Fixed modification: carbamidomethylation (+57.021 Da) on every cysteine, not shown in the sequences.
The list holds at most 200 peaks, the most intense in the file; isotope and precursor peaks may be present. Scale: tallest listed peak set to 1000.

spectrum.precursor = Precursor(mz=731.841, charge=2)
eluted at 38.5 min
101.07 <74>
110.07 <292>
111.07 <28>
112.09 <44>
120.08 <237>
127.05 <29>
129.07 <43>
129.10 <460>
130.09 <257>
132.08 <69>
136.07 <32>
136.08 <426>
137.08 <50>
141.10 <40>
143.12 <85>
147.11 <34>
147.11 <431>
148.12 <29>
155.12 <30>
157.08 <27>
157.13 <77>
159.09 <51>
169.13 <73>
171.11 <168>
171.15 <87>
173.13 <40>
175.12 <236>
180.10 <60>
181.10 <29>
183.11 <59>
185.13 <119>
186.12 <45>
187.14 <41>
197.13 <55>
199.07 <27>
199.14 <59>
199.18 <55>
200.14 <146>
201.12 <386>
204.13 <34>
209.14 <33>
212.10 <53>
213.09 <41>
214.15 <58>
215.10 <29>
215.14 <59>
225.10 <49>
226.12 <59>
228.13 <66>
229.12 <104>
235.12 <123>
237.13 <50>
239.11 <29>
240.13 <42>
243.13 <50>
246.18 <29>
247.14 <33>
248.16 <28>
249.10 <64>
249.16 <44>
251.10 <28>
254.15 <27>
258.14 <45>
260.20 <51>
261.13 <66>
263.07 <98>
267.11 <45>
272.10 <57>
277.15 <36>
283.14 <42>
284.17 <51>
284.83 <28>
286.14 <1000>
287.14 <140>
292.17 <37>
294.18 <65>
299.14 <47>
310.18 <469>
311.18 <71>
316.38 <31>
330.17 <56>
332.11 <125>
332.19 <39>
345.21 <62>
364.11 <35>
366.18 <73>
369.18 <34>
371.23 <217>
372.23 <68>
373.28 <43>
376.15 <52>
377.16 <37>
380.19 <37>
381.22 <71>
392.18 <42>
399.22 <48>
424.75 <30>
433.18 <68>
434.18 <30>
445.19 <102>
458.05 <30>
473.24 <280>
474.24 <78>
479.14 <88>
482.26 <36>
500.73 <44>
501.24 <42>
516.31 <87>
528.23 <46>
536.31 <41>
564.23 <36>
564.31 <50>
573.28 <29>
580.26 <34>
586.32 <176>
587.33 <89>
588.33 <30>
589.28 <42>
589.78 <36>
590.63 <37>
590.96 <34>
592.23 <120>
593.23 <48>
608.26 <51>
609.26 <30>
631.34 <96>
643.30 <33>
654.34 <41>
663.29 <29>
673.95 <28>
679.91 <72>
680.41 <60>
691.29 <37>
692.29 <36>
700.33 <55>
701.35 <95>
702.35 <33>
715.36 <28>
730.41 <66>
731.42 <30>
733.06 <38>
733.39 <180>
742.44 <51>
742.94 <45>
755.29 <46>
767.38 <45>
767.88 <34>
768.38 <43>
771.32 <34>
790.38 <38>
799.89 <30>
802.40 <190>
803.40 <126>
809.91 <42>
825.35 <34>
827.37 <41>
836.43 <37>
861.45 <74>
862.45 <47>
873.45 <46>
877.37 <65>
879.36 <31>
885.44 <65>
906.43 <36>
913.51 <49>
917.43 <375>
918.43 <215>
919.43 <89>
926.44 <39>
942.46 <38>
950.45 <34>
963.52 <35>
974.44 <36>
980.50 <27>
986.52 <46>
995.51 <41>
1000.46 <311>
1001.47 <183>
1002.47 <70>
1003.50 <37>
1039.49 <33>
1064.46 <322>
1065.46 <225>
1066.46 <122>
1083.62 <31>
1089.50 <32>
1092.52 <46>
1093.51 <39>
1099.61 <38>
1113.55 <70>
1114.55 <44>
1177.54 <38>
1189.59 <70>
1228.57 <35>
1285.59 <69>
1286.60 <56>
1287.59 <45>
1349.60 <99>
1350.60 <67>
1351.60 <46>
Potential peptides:
* LGDIM(ox)DTDLYYK, secure, 99%
Molecular formula: C65H99N13O23S
Calculated mass: 1461.6697 Da
Intensity explained: 52%
Bonds covered: 11 of 11
Observed mass: 1461.667 Da
Identified fragments:
ion	m/z
b3	286.14
y2	310.18
y1-H2O	129.10
y1	147.11
immonium Y	136.08
y7	917.43
y8	1064.46
y8-CH4SO	1000.46
y3	473.24
y1-NH3	130.09
y8 isotope	1065.46
a4	371.23
y7 isotope	918.43
y6	802.40
y8-CH4SO isotope	1001.47
y4	586.32
b2	171.11
b3 isotope	287.14
y6 isotope	803.40
int DTD	332.11
y8 2nd isotope	1066.46
int DTDL	445.19
y11	1349.60
y5	701.35
y4 isotope	587.33
y7 2nd isotope	919.43
int M(ox)DTD	479.14
a2	143.12
y3 isotope	474.24
y2 isotope	311.18
y8-CH4SO 2nd isotope	1002.47
y9-CH4SO	1113.55
y11-CH4SO	1285.59
a4 isotope	372.23
int GDIM(ox)	433.18
y11 isotope	1350.60
b8	877.37
int TDL	330.17
y11-CH4SO isotope	1286.60
int DIM(ox)	376.15
immonium Y isotope	137.08
b4	399.22
y11 2nd isotope	1351.60
a3	258.14
y11-CH4SO 2nd isotope	1287.59
y9-CH4SO isotope	1114.55
int DLY	392.18
y9++	589.28
b9-CH4SO	926.44
y9	1177.54
y2-H2O	292.17
b5-CH4SO	482.26
y9++ isotope	589.78
int M(ox)DT	364.11
y10-CH4SO	1228.57
y5 isotope	702.35
b10-CH4SO	1089.50
int GDIM(ox) isotope	434.18
y4 2nd isotope	588.33
y1 isotope	148.12

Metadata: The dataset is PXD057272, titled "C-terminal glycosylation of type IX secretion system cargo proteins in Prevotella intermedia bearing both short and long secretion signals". Sample organism: Prevotella intermedia ATCC 25611 = DSM 20706. Conditions of this sample: strain: ATCC 25611; medium: brain-heart infusion and tryptic soy broth with hemin, vitamin K and cysteine; time: 24 h growth. Proteolysis was carried out with trypsin. Instrument of acquisition: Orbitrap Fusion Lumos.